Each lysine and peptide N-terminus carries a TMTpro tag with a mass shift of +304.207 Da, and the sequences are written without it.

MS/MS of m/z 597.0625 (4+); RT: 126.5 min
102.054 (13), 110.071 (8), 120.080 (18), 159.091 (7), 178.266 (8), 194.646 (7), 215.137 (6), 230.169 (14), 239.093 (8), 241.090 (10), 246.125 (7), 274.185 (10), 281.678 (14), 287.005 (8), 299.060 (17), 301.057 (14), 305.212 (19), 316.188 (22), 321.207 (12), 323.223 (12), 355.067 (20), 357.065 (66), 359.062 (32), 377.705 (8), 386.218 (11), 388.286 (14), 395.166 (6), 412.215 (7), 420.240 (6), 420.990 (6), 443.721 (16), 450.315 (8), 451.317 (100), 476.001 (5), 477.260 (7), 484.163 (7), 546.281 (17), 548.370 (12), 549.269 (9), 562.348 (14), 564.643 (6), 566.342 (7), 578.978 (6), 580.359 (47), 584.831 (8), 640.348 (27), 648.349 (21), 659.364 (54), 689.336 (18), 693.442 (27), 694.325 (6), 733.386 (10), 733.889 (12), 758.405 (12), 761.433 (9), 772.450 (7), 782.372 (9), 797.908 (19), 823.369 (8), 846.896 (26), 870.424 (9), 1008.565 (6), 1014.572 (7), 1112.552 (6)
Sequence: GDS(+79.97)LILEHQWELEK
Confidence: 0.99
PTMs: phosphorylation on S3 | Formula: C92[13C]14H168N21[15N]4O34P | Monoisotopic mass: 2384.2274 Da | Error: -2.7 ppm | Bonds covered: 8 of 13 | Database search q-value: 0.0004 | Precursor neutral mass: 2384.221 Da | Stretches of unproven order: G1-D2, S3-I5, L6-E7, H8-Q9
Annotation: 451.317 = y1 | 580.359 = y2 | 693.442 = y3 | 1008.565 = y5 | 758.405 = y9^2+ | 477.260 = b2 | 870.424 = b5 | 1112.552 = b7 | 689.336 = b9^2+ | 782.372 = b10^2+ | 846.896 = b11^2+ | 562.348 = y2-H2O | 281.678 = y2-H2O^2+ | 546.281 = b3-H3PO4 | 659.364 = b4-H3PO4 | 772.450 = b5-H3PO4 | 1014.572 = b7-H3PO4 | 640.348 = b9-H3PO4^2+ | 733.386 = b10-H3PO4^2+ | 797.908 = b11-H3PO4^2+ | 395.166 = EHQ internal | 102.054 = Imm-E | 110.071 = Imm-H | 159.091 = Imm-W | 305.212 = cleaved tag | 733.889 = b10-H3PO4^2+ isotope

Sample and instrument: Experimental condition: fraction: 7. Digestion was done with trypsin. Precursors were fragmented using HCD.